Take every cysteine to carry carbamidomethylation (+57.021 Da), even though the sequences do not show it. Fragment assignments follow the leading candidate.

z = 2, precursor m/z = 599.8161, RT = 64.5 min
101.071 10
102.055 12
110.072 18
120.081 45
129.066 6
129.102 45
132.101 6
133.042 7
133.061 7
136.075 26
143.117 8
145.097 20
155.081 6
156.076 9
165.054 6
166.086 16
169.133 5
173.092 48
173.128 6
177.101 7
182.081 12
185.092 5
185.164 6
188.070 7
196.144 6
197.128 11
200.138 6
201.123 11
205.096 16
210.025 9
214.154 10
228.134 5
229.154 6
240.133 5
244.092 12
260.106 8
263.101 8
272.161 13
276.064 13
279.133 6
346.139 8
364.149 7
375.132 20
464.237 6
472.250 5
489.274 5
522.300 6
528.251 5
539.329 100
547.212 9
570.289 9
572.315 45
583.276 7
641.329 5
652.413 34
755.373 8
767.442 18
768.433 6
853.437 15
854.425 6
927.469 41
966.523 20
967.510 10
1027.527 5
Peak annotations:
132.101  y1
133.042  imm(C(cam))
145.097  a2
155.081  b2-18
173.092  b2
272.161  b3
375.132  int(VCD)
464.237  y8^2
522.300  y5-17
539.329  y5
547.212  b5
652.413  y6
767.442  y7
927.469  y8
Putative IDs:
#1 TAVCDIPPRGL: 99%
PTMs: only the fixed ones; Theoretical neutral mass: 1197.6176 Da; Error: +0.0 ppm; Share of listed intensity explained: 37%; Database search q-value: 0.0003

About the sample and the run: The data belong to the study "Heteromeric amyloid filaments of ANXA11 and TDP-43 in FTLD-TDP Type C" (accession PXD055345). Taxon: Homo sapiens. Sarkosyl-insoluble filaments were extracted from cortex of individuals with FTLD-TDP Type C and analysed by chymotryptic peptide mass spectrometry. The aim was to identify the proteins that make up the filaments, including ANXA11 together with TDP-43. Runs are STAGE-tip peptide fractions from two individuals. Enzymatic digestion was performed using chymotrypsin. The measurements used Q Exactive Plus as the mass spectrometer and HCD for fragmentation.